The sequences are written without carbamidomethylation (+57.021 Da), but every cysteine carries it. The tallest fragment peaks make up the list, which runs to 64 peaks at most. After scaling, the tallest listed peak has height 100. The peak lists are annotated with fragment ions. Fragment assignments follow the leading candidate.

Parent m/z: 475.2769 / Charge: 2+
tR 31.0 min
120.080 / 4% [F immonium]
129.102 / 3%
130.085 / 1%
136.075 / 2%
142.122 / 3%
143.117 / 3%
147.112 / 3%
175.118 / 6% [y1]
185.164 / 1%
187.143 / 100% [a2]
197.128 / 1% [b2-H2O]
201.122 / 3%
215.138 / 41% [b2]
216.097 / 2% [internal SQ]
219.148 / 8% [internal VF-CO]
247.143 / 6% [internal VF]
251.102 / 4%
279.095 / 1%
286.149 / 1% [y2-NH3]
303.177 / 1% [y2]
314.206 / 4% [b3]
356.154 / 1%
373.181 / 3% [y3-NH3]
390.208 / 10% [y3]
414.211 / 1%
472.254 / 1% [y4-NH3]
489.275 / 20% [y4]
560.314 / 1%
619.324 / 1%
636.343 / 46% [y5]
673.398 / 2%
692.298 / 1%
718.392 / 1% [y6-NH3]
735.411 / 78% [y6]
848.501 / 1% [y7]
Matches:
#1 TIVFVSQR (confidence 99%)
Modified residues: none; Molecular formula: C43H72N12O12; Mass error: -0.0 ppm; Backbone bonds with an ion: 7 of 7; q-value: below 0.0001; Stretches of unproven order: none

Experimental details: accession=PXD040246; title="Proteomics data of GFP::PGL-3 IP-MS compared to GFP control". Source organism: Caenorhabditis elegans. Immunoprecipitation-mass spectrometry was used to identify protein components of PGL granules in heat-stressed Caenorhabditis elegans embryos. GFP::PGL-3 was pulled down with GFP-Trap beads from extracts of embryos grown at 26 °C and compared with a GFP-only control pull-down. Sample details: material: embryos; treatment: heat stress (26 °C); extract: GFP-Trap immunoprecipitation. Protease for the digest: trypsin. Setup: Orbitrap Exploris 480, HCD.